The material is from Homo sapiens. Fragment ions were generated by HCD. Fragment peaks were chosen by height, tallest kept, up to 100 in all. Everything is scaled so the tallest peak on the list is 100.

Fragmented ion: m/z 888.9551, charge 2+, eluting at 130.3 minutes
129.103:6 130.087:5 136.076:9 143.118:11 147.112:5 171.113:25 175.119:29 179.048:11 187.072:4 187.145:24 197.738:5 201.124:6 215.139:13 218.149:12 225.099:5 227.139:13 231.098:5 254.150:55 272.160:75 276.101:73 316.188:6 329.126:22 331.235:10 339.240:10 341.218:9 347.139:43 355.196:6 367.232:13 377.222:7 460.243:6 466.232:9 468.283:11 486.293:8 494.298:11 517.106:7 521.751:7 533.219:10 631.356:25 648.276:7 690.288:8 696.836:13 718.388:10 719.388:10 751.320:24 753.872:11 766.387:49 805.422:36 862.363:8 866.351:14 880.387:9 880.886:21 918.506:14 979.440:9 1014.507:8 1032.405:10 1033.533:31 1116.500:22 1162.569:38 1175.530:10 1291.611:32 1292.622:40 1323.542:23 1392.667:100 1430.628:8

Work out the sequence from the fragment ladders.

Neutral mass 1775.896 Da (precursor m/z 888.9551, 2+).

y ions, from the C-terminus, starting at water plus a proton (19.018):
y1 147.112: +128.094 = K
y2 218.149: +71.037 = A
y3 331.235: +113.086 = L/I
y4 494.298: +163.063 = Y
y5 631.356: +137.058 = H
y6 718.388: +87.032 = S
y7 805.422: +87.034 = S
y8 918.506: +113.084 = L/I
y9 1033.533: +115.027 = D
y10 1162.569: +129.036 = E
y11 1291.611: +129.042 = E
y12 1392.667: +101.056 = T
The last y ion falls 384.24 short of MH+, which corresponds to a stretch that the mass alone does not identify

With a proton (1.007) as the starting point, the b ladder from the N-terminus reads:
b2 171.113: +170.106 = a gap, perhaps A + V, or G + L/I
b3 272.160: +101.047 = T
b5 486.293: +214.133 = a gap, perhaps L/I + T

Given the precursor mass, the b ion at 272.160 and the y ion at 1392.667 break bonds that are 113.08 apart: L/I

Result: (170.106 Da)TLTEEDLSSHYLAK, incomplete where a mass is shown. Mass does not tell L from I, so L stands for either.

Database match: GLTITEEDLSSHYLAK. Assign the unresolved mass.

GL weighs 170.106, for the gap of 170.106.
Calculated mass 1775.894 Da; observed 1775.896 Da.

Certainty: 99%
Peaks accounted for: 129.103 y(1)-H2O | 130.087 y(1)-NH3 | 136.076 immonium Y | 143.118 a(2) | 147.112 y(1) | 171.113 b(2) | 187.145 LT-CO internal | 201.124 y(2)-NH3 | 215.139 LT internal | 218.149 y(2) | 225.099 SH internal | 231.098 TE internal | 254.150 b(3)-H2O | 272.160 b(3) | 316.188 TIT internal | 331.235 y(3) | 367.232 b(4)-H2O | 468.283 b(5)-H2O | 486.293 b(5) | 494.298 y(4) | 631.356 y(5) | 696.836 y(12)^2+ | 718.388 y(6) | 805.422 y(7) | 918.506 y(8) | 1033.533 y(9) | 1162.569 y(10) | 1291.611 y(11) | 1292.622 y(11) M+1 | 1392.667 y(12)